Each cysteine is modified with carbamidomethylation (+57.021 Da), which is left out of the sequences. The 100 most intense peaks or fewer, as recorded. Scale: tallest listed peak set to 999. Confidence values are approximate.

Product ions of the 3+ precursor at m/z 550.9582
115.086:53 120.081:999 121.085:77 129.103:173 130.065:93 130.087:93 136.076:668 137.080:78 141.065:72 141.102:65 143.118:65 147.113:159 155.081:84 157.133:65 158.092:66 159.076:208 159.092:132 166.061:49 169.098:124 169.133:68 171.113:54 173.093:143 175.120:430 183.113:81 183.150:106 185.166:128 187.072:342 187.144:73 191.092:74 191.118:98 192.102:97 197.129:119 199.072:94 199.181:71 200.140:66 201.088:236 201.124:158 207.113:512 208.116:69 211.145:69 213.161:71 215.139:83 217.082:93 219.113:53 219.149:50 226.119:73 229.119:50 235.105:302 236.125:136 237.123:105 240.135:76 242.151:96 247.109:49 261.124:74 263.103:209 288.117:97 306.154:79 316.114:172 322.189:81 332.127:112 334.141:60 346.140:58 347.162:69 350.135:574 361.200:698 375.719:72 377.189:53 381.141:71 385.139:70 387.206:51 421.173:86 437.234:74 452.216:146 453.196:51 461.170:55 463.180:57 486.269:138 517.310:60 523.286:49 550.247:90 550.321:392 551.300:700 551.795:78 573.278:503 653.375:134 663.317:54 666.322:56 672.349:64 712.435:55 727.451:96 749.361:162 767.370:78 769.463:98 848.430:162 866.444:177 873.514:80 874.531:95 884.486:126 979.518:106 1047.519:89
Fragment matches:
175.120  y1 +R
361.200  y2 +W
573.278  y4 +PD
672.349  y5 +V
173.093  b2 +TA
666.322  b7
767.370  b8 +T
866.444  b9 +V
979.518  b10 +L
158.092  y1-NH3
155.081  b2-H2O
226.119  b3-H2O
749.361  b8-H2O
848.430  b9-H2O
159.092  immonium W
Sequence: TAADHGLTVLVPDWR, probability 0.99
Modified residues: none; Calculated mass: 1649.8526 Da; Error: +0.1 ppm; Intensity explained: 20%; Cleavages seen: 8 of 14; Measured neutral mass: 1649.853 Da; Order taken from the database: T1-A2, A3-L7, P12-D13

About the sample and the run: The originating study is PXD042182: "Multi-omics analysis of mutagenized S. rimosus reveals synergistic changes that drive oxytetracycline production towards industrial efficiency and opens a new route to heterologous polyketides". Sample species: Streptomyces rimosus subsp. rimosus. Experimental condition: material: cells. The protease here was trypsin. Measurements were performed with Q Exactive HF as the instrument. The software merged each recognised isotope cluster into one peak at charge 1.